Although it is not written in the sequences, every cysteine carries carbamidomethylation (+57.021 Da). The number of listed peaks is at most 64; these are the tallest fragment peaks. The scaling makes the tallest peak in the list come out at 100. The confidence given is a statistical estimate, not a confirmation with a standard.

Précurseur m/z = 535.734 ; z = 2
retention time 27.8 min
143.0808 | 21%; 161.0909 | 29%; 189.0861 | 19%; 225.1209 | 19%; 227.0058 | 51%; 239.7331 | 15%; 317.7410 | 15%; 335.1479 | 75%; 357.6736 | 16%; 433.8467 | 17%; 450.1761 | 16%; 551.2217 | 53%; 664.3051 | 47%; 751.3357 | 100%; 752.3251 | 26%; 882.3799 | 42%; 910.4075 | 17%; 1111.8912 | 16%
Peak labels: 751.34 [y6+], 335.15 [y2+], 551.22 [y4+], 664.31 [y5+], 882.38 [y7+], 161.09 [a2+], 189.09 [b2+], 450.18 [y3+]
ID: STMSITDCR (firm, 99%)
Molecular formula: C40H71N13O17S2 | Matched intensity: 64% | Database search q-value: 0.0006 | Protein match: Ribonuclease pancreatic (RNASE1, P61823) | Species: Bos taurus | Specificity: one end was not made by the enzyme | Stretches of unproven order: S1-T2, C8-R9

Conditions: The sample under study is from Homo sapiens. Conditions of this sample: treatment: empty vector. Cleaved with trypsin. These are HCD spectra acquired on Orbitrap Exploris 480.